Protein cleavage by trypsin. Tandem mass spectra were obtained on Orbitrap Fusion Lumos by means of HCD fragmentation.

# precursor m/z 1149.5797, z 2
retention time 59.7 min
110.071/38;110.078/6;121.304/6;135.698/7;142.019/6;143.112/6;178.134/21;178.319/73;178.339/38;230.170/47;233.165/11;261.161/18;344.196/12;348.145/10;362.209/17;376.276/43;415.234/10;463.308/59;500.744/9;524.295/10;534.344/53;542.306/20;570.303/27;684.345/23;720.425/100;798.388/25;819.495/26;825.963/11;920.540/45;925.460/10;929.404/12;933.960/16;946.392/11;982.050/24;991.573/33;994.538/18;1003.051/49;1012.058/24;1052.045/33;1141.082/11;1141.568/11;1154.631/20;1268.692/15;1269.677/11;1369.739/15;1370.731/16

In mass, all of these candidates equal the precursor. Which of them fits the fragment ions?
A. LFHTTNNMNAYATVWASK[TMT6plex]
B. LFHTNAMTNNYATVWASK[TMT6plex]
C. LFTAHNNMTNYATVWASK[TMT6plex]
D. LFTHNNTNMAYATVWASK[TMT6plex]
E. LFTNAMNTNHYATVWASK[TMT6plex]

C fits best.

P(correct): 99%
Assigned peaks: 110.07 imm. H, 230.17 whole tag, 233.17 a2, 261.16 b2, 344.20 b3-18, 362.21 b3, 376.28 y1, 415.23 b4-18, 463.31 y2, 534.34 y3, 542.31 a5, 570.30 b5, 684.35 b6, 720.43 y4, 798.39 b7, 819.50 y5, 920.54 y6, 991.57 y7, 1141.08 parent-17(2+), 1154.63 y8, 1268.69 y9, 1369.74 y10, 1370.73 y10+i